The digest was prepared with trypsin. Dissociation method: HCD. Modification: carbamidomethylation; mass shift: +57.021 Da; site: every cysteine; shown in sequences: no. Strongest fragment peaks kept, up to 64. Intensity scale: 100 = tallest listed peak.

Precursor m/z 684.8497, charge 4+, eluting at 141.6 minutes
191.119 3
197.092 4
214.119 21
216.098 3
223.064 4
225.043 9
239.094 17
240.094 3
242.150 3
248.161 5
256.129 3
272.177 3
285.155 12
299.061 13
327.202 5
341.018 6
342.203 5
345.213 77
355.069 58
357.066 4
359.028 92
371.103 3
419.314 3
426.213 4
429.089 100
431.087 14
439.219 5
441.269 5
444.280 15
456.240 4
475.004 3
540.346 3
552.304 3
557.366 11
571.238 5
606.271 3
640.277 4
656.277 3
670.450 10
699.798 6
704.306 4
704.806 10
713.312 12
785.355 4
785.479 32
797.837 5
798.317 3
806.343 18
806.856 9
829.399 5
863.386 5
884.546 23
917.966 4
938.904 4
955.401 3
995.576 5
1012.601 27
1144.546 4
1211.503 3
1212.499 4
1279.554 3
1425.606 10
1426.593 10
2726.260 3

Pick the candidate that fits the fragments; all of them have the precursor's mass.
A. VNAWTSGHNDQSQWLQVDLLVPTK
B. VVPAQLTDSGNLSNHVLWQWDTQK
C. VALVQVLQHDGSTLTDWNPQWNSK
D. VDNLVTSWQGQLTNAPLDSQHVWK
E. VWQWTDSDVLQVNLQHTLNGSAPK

Best fit: A

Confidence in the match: 0.99
Annotation: b2-NH3 (197.092) | b2 (214.119) | internal QS (216.098) | internal LQ (242.150) | y2 (248.161) | b3 (285.155) | y3-H2O (327.202) | internal DLL (342.203) | y3 (345.213) | internal VDLL (441.269) | y4 (444.280) | y5 (557.366) | b12-H2O++ (640.277) | y6 (670.450) | b13-H2O++ (704.306) | b13++ (713.312) | y7 (785.479) | b14-NH3++ (797.837) | b14++ (806.343) | y8 (884.546) | y9-NH3 (995.576) | y9 (1012.601) | b12-H2O (1279.554) | b13 (1425.606)